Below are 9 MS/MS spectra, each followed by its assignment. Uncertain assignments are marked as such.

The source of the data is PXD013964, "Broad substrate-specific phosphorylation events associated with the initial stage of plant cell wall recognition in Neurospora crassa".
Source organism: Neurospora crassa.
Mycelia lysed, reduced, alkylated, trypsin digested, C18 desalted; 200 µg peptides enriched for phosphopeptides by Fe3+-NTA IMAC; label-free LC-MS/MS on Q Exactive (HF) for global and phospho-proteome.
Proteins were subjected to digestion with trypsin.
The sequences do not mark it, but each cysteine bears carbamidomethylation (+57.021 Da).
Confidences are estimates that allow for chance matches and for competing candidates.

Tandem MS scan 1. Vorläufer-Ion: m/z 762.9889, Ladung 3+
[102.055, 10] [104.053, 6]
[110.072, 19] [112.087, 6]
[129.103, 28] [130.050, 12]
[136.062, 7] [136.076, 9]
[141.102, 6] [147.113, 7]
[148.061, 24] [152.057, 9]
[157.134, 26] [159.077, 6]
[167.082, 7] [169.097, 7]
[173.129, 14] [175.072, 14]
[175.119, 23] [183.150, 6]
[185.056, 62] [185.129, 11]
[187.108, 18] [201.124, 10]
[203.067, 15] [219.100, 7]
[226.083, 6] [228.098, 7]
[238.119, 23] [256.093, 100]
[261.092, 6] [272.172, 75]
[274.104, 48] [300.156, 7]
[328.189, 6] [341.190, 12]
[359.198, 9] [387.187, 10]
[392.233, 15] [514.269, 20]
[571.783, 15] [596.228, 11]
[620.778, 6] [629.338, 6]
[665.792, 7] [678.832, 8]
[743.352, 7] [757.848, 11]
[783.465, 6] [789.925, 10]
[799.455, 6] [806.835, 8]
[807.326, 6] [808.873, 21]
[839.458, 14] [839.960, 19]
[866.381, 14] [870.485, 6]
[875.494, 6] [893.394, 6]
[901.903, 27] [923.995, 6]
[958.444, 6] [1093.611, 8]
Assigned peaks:
| m/z | ion |
|---|---|
| 175.119 | y1 +R |
| 272.172 | y2 +P |
| 620.778 | y10++ |
| 203.067 | b2 +DS |
| 274.104 | b3 +A |
| 387.187 | b4 +I |
| 341.190 | y3-H3PO4 |
| 783.465 | y7-H3PO4 |
| 392.233 | y7-H3PO4++ |
| 514.269 | y9-H3PO4++ |
| 571.783 | y10-H3PO4++ |
| 678.832 | y12-H3PO4++ |
| 743.352 | y13-H3PO4++ |
| 808.873 | y14-H3PO4++ |
| 866.381 | y15-H3PO4++ |
| 901.903 | y16-H3PO4++ |
| 958.444 | y17-H3PO4++ |
| 185.056 | b2-H2O |
| 256.093 | b3-H2O |
| 175.072 | a2 |
| 157.134 | AI-CO internal |
| 159.077 | SA internal |
| 185.129 | AI internal |
| 261.092 | ME internal |
| 300.156 | IAD internal |
| 102.055 | immonium E |
| 104.053 | immonium M |
| 112.087 | immonium R-NH3 |
Possible sequences: {"DSAIADMEVDDEDGTRKS[Phospho]PR": "fairly confident", "DSAIADMEVDDEDGT[Phospho]RKSPR": "doubtful"}
Intensity explained: 61% | From protein: Double-strand-break repair protein rad21 (NCU03291, Q7SDW4) | Species: Neurospora crassa

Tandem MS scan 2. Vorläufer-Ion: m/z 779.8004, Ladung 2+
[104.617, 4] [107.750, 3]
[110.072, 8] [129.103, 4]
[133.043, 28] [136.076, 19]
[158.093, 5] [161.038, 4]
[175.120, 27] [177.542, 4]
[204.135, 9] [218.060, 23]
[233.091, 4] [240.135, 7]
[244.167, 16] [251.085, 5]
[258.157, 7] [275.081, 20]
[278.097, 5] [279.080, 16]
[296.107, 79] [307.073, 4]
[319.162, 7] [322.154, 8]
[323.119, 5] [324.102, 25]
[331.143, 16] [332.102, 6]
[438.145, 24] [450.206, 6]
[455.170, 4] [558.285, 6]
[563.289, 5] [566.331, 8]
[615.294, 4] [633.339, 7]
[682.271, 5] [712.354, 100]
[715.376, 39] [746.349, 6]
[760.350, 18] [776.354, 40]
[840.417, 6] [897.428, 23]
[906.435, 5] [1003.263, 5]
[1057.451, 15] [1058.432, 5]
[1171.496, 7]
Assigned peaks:
| m/z | ion |
|---|---|
| 175.120 | y1 +R |
| 322.154 | y2 +M[Oxidation] |
| 776.354 | y6 |
| 324.102 | b2 +CY |
| 438.145 | b3 +N |
| 158.093 | y1-NH3 |
| 258.157 | y2-CH4SO |
| 712.354 | y6-CH4SO |
| 840.417 | y7-CH4SO |
| 133.043 | a1 |
| 296.107 | a2 |
| 332.102 | NCG internal |
| 110.072 | immonium H |
| 136.076 | immonium Y |
Possible sequences: {"CYNCGQPGHYM[Oxidation]R": "fairly confident"}
Intensity explained: 54% | From protein: Zinc knuckle domain-containing protein (NCU05800, V5ILT0) | Species: Neurospora crassa

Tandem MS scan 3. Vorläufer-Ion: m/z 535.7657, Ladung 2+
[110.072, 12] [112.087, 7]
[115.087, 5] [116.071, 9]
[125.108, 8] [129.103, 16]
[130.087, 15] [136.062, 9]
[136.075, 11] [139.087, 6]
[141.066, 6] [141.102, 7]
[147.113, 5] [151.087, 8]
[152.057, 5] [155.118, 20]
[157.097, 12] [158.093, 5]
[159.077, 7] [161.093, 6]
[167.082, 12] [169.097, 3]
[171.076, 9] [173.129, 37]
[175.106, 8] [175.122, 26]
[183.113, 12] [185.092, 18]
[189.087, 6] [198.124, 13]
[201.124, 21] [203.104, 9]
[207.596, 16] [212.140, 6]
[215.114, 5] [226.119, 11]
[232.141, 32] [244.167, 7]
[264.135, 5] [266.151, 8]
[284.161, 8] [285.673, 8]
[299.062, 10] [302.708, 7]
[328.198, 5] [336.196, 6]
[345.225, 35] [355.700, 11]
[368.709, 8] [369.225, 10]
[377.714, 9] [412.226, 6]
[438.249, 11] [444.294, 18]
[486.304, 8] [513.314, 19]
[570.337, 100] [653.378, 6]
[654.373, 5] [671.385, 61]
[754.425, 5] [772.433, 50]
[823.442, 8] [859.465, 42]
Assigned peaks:
| m/z | ion |
|---|---|
| 175.122 | y1 +R |
| 232.141 | y2 +G |
| 345.225 | y3 +L |
| 444.294 | y4 +V |
| 201.124 | b2 +LS |
| 158.093 | y1-NH3 |
| 215.114 | y2-NH3 |
| 328.198 | y3-NH3 |
| 513.314 | y5-H3PO4 |
| 570.337 | y6-H3PO4 |
| 285.673 | y6-H3PO4++ |
| 671.385 | y7-H3PO4 |
| 336.196 | y7-H3PO4++ |
| 772.433 | y8-H3PO4 |
| 859.465 | y9-H3PO4 |
| 183.113 | b2-H2O |
| 284.161 | b3-H2O |
| 173.129 | a2 |
| 141.066 | TG-H2O internal |
| 159.077 | TG internal |
| 161.093 | ST-CO internal |
| 171.076 | ST-H2O internal |
| 185.092 | TT-H2O internal |
| 189.087 | ST internal |
| 203.104 | TT internal |
| 112.087 | immonium R-NH3 |
Possible sequences: {"LSTTGS[Phospho]VLGR": "confident"}
Intensity explained: 62% | From protein: Oxysterol binding protein 1 (NCU00579, V5IQK7) | Species: Neurospora crassa

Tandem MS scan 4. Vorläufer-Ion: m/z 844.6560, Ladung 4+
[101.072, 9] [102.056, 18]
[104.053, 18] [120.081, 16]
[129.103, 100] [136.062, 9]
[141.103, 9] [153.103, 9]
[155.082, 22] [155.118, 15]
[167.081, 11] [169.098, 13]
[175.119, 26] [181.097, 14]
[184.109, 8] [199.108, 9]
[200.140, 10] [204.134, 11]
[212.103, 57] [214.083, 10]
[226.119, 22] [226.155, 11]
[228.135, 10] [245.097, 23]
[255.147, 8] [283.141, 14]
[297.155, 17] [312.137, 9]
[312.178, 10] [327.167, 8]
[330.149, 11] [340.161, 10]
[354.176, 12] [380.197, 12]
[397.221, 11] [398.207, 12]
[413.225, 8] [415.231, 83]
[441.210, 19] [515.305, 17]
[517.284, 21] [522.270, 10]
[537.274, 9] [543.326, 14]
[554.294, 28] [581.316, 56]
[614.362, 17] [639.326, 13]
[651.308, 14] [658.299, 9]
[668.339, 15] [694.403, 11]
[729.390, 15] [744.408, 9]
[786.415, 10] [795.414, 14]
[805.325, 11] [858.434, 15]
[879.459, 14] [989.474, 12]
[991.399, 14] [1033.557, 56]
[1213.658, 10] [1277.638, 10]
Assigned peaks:
| m/z | ion |
|---|---|
| 175.119 | y1 +R |
| 312.178 | y2 +H |
| 413.225 | y3 +T |
| 581.316 | y5 +PA |
| 694.403 | y6 +L |
| 1033.557 | y10 |
| 517.284 | y10++ |
| 1277.638 | y12 +PM[Oxidation] |
| 639.326 | y12++ |
| 214.083 | b3-H3PO4 |
| 327.167 | b4-H3PO4 |
| 441.210 | b5-H3PO4 |
| 554.294 | b6-H3PO4 |
| 668.339 | b7-H3PO4 |
| 212.103 | GPG internal |
| 226.119 | PAG internal |
| 283.141 | NPA internal |
| 297.155 | PGAA internal |
| 312.137 | PTM-H2O internal |
| 330.149 | PTM internal |
| 340.161 | NPAG internal |
| 101.072 | immonium Q |
| 104.053 | immonium M |
Possible sequences: {"S[Phospho]GSLNINPNPAGPGAAPTMIASPM[Oxidation]PGGQLPATHR": "tentative", "SGS[Phospho]LNINPNPAGPGAAPTMIASPM[Oxidation]PGGQLPATHR": "tentative"}
From protein: Spindle poison sensitivity protein Scp3 (NCU05007, Q7RWD0) | Species: Neurospora crassa

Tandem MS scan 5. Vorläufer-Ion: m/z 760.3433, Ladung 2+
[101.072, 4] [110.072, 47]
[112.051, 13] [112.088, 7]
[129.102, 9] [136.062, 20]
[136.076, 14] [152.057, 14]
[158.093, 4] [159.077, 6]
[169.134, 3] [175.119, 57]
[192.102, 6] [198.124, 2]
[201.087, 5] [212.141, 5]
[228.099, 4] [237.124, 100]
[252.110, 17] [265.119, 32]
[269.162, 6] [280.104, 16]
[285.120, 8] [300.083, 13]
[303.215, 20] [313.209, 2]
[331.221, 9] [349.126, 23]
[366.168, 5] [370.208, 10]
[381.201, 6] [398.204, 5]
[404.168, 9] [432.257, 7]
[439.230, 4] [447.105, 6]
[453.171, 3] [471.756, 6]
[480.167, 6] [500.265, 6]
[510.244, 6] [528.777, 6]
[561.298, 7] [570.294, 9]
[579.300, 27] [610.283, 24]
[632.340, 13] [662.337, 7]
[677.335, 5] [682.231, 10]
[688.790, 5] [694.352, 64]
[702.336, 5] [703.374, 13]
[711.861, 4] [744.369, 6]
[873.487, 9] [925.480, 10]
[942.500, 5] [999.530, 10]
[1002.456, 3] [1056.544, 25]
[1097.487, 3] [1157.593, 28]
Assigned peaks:
| m/z | ion |
|---|---|
| 175.119 | y1 +R |
| 303.215 | y2 +K |
| 432.257 | y3 +E |
| 561.298 | y4 +E |
| 632.340 | y5 +A |
| 703.374 | y6 +A |
| 873.487 | y8 +IG |
| 1097.487 | y10 +GS[Phospho] |
| 265.119 | b2 +TY |
| 366.168 | b3 +T |
| 158.093 | y1-NH3 |
| 942.500 | y9-H3PO4 |
| 471.756 | y9-H3PO4++ |
| 999.530 | y10-H3PO4 |
| 500.265 | y10-H3PO4++ |
| 1056.544 | y11-H3PO4 |
| 528.777 | y11-H3PO4++ |
| 1157.593 | y12-H3PO4 |
| 579.300 | y12-H3PO4++ |
| 237.124 | a2 |
| 159.077 | TG internal |
| 201.087 | AE internal |
| 112.088 | immonium R-NH3 |
| 136.076 | immonium Y |
Possible sequences: {"TYTGGS[Phospho]IGAAEEKR": "confident"}
Intensity explained: 49% | From protein: PAP2 domain-containing protein (NCU02755, Q7SCX9) | Species: Neurospora crassa

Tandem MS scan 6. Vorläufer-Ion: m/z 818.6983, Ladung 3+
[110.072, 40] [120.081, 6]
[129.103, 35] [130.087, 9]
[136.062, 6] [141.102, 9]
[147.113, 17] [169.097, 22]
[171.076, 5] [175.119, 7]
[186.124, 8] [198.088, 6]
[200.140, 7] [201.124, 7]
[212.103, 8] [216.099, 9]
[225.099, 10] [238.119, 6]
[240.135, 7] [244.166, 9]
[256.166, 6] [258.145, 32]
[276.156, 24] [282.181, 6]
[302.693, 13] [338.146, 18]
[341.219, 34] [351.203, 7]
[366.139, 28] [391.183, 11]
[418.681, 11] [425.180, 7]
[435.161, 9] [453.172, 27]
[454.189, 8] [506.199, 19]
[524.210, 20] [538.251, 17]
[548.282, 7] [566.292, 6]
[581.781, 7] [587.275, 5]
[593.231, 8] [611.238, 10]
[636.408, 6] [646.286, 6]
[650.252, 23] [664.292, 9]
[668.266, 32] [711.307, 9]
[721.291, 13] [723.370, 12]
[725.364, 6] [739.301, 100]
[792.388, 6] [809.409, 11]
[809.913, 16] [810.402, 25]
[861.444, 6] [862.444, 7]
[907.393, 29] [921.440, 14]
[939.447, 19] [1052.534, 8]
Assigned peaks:
| m/z | ion |
|---|---|
| 147.113 | y1 +K |
| 276.156 | y2 +E |
| 391.183 | y3 +D |
| 538.251 | y4 +F |
| 723.370 | y6 +GK |
| 810.402 | y7 +S |
| 939.447 | y8 +E |
| 1052.534 | y9 +I |
| 366.139 | b3 +[Acetyl]-ADH |
| 453.172 | b4 +S |
| 524.210 | b5 +A |
| 611.238 | b6 +S |
| 668.266 | b7 +G |
| 739.301 | b8 +A |
| 418.681 | b9++ +P |
| 907.393 | b10 +A |
| 129.103 | y1-H2O |
| 130.087 | y1-NH3 |
| 258.145 | y2-H2O |
| 792.388 | y7-H2O |
| 921.440 | y8-H2O |
| 725.364 | y13-H3PO4++ |
| 809.409 | y15-H3PO4++ |
| 435.161 | b4-H2O |
| 506.199 | b5-H2O |
| 593.231 | b6-H2O |
| 650.252 | b7-H2O |
| 721.291 | b8-H2O |
| 338.146 | a3 |
| 425.180 | a4 |
| 711.307 | a8 |
| 141.102 | AP-CO internal |
| 169.097 | AP internal |
| 186.124 | GK internal |
| 198.088 | TN-H2O internal |
| 216.099 | TN internal |
| 225.099 | HS internal |
| 240.135 | APA internal |
| 282.181 | PAL internal |
| 110.072 | immonium H |
| 120.081 | immonium F |
| 809.913 | y15-H3PO4++ 13C |
Possible sequences: {"[Acetyl]-ADHSASGAPALS[Phospho]TNIESGKFDEK": "leaning", "[Acetyl]-ADHSASGAPALST[Phospho]NIESGKFDEK": "doubtful"}
From protein: Plasma membrane ATPase (pma-1, P07038) | Species: Neurospora crassa

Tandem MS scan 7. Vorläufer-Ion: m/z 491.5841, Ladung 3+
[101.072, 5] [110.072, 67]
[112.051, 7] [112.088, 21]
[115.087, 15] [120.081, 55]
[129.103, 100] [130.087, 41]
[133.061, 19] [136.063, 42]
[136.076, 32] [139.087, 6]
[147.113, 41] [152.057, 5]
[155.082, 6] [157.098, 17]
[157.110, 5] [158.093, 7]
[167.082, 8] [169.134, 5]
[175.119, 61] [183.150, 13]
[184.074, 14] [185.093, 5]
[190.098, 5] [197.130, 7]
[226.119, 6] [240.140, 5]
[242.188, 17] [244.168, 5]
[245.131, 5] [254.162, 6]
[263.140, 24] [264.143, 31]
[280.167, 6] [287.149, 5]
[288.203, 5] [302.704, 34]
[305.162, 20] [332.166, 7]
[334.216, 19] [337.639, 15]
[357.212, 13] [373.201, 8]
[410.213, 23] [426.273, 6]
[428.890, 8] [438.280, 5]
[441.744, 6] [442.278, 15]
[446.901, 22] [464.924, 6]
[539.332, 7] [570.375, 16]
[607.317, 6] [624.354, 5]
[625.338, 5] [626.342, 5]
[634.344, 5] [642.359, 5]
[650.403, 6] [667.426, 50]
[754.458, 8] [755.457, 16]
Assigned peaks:
| m/z | ion |
|---|---|
| 147.113 | y1 +K |
| 244.168 | y2 +P |
| 570.375 | y5 +LRG |
| 667.426 | y6 +P |
| 334.216 | y6++ |
| 754.458 | y7 +S |
| 185.093 | b2 +SP |
| 129.103 | y1-H2O |
| 130.087 | y1-NH3 |
| 650.403 | y6-NH3 |
| 167.082 | b2-H2O |
| 410.213 | b4-H3PO4 |
| 157.098 | a2 |
| 112.088 | immonium R-NH3 |
Possible sequences: {"SPRS[Phospho]PNSPLRGPK": "tentative", "S[Phospho]PRSPNSPLRGPK": "tentative"}
From protein: Uncharacterized protein (NCU07192, Q1K5V2) | Species: Neurospora crassa

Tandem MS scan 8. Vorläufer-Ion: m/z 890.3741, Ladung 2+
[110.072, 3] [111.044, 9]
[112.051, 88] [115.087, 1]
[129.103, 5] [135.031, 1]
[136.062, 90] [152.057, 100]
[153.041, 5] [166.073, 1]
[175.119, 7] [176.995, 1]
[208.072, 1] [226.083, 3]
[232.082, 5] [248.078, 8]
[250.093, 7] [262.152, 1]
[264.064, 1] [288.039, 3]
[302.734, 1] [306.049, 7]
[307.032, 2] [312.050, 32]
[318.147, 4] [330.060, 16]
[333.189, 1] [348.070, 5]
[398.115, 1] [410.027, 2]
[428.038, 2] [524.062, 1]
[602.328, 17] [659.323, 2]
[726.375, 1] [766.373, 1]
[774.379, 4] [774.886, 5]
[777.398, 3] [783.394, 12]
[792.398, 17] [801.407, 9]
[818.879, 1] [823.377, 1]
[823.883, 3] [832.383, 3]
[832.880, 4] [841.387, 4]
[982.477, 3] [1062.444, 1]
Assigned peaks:
| m/z | ion |
|---|---|
| 175.119 | y1 +R |
| 262.152 | y2 +S |
| 333.189 | y3 +A |
| 602.328 | y6 +PTA |
| 841.387 | prec-H3PO4++ |
Possible sequences: {"NGS[Phospho]LRSQSST[Phospho]PTAASR": "doubtful", "NGSLRS[Phospho]QSST[Phospho]PTAASR": "doubtful", "NGS[Phospho]LRSQSS[Phospho]TPTAASR": "doubtful", "NGSLRSQSS[Phospho]T[Phospho]PTAASR": "doubtful"}

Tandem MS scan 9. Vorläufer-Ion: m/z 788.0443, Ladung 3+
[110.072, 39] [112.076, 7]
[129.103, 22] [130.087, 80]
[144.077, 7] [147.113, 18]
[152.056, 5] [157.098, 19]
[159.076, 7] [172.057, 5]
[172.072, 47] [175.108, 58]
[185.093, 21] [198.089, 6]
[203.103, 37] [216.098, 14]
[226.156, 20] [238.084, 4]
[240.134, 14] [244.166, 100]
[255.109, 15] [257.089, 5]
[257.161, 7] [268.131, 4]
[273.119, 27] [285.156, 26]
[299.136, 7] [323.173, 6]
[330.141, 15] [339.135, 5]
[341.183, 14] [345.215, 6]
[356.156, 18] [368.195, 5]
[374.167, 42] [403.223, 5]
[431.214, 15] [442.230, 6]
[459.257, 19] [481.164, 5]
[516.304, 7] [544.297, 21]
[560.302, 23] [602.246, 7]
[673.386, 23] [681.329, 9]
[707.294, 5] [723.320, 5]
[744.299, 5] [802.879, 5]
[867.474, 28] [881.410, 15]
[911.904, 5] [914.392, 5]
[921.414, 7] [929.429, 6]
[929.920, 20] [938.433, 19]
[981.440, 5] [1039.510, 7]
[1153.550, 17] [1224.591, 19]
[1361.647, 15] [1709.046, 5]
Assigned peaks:
| m/z | ion |
|---|---|
| 147.113 | y1 +K |
| 244.166 | y2 +P |
| 345.215 | y3 +T |
| 560.302 | y5 +NT |
| 673.386 | y6 +I |
| 867.474 | y8 +GH |
| 1039.510 | y10 +GD |
| 1153.550 | y11 +N |
| 1224.591 | y12 +A |
| 1361.647 | y13 +H |
| 681.329 | y13++ |
| 881.410 | y18++ |
| 938.433 | y19++ +N |
| 203.103 | b2 +TT |
| 374.167 | b4 +NG |
| 129.103 | y1-H2O |
| 130.087 | y1-NH3 |
| 226.156 | y2-H2O |
| 929.429 | y19-H2O++ |
| 929.920 | y19-NH3++ |
| 185.093 | b2-H2O |
| 299.136 | b3-H2O |
| 356.156 | b4-H2O |
| 175.108 | a2 |
| 144.077 | NG-CO internal |
| 159.076 | GT internal |
| 172.072 | NG internal |
| 216.098 | TN internal |
| 255.109 | TNG-H2O internal |
| 273.119 | TNG internal |
| 285.156 | NGI internal |
| 330.141 | GTNG internal |
| 110.072 | immonium H |
Possible sequences: {"TTNGINGTNGAHANGDGHINTTPK": "confident"}
Intensity explained: 78% | From protein: inositol-3-phosphate synthase (inl, Q1K6Y9) | Species: Neurospora crassa